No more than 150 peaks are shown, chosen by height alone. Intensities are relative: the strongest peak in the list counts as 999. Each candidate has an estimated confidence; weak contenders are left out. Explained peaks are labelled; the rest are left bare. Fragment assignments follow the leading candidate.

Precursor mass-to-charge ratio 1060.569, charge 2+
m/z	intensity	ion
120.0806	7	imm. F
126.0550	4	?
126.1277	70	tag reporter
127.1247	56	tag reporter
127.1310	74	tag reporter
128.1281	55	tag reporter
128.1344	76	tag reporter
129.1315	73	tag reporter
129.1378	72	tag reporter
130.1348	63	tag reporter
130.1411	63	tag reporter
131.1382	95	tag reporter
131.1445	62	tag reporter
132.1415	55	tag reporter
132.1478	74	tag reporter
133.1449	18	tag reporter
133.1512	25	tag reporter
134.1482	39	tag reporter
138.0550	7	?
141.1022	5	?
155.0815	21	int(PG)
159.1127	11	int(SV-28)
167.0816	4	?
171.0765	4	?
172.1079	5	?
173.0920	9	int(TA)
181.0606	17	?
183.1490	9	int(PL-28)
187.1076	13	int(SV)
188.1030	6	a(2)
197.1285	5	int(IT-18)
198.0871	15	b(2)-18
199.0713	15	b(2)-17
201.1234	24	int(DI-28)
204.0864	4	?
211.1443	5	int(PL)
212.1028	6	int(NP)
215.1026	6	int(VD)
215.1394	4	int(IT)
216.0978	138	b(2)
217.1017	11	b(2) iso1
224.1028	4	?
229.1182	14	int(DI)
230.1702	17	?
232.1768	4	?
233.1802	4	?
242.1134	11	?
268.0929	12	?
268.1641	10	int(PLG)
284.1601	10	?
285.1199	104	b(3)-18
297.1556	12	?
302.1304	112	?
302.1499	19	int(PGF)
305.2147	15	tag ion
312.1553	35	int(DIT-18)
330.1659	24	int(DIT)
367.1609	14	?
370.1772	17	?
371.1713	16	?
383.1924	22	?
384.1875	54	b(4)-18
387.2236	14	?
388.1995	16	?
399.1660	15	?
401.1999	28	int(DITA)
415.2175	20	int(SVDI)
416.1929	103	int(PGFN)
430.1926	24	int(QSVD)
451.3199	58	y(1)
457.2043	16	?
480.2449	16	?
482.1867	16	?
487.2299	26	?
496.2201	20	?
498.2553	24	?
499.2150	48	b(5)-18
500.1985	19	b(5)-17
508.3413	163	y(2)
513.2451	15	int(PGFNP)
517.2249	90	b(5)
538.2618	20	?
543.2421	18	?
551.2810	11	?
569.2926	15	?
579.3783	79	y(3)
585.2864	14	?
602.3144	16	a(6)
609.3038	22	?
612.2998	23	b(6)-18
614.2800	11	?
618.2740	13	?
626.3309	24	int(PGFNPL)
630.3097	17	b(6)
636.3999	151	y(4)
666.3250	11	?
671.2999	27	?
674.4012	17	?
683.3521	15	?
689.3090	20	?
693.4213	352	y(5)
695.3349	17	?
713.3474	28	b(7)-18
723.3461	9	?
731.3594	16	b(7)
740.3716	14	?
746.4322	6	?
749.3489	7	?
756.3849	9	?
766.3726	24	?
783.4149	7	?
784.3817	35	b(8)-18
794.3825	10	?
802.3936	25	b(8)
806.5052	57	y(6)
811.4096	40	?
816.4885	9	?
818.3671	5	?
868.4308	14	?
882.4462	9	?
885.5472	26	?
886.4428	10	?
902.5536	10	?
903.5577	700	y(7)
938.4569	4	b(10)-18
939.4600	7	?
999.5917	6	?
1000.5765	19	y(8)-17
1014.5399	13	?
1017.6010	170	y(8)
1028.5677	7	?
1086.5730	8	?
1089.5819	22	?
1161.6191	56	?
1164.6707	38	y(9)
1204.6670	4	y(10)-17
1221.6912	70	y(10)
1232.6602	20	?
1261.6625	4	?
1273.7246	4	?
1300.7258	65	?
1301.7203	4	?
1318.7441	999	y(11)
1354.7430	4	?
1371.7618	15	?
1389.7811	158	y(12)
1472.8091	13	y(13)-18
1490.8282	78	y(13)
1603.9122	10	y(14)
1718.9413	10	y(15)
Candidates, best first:
  SQSVDITAPGFNPLGGAGK[+304.2071] (almost certain, 99%)
Monoisotopic mass: 2119.1234 Da
Share of listed intensity explained: 82%
From protein: Oxidation resistance protein 1 (Oxr1, A0A8I6A1T7)
Residues: 29-47
Protein's organism: Rattus norvegicus
Measured neutral mass: 2119.123 Da
Order not shown by the fragments: S1-Q2, S3-V4

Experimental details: The specimen is from Rattus norvegicus. Sample conditions: material: hippocampus; time: young adult (8 weeks old at start); tmt mix: ethanol gavage and water gavage rats; fraction: 1. Protease: trypsin. Tandem mass spectra were obtained on Q Exactive HF.